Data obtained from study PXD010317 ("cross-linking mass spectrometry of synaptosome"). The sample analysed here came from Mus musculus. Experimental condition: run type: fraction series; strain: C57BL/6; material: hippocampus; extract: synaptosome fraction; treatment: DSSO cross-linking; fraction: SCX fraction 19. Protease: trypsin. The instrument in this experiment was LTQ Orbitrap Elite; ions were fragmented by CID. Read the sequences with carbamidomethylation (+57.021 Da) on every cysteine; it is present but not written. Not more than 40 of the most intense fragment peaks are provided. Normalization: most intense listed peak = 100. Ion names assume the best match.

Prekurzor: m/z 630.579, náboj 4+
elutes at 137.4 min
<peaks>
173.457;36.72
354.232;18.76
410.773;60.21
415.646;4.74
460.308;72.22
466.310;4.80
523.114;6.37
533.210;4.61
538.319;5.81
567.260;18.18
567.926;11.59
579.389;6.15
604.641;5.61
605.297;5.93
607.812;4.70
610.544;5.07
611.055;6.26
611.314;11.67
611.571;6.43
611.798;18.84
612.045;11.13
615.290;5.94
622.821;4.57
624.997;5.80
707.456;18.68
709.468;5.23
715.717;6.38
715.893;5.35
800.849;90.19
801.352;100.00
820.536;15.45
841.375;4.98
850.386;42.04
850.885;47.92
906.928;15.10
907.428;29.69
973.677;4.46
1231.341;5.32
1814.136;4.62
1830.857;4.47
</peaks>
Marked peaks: 354.232 (b_6^2), 410.773 (b_7^2), 460.308 (b_8^2), 466.310 (b_4), 567.260 (y_14^3), 579.389 (b_5), 707.456 (b_6), 800.849 (y_13^2), 801.352 (y_13^2+i), 820.536 (b_7), 841.375 (y_14-H2O^2), 850.386 (y_14^2), 850.885 (y_14^2+i), 906.928 (y_15^2), 907.428 (y_15^2+i)
Candidate: RPLVLQLVN(+0.98)STTEYAEFLHCK (favoured, 70%) / something unlisted (outside chance, 30%)
Precursor neutral mass: 2518.287 Da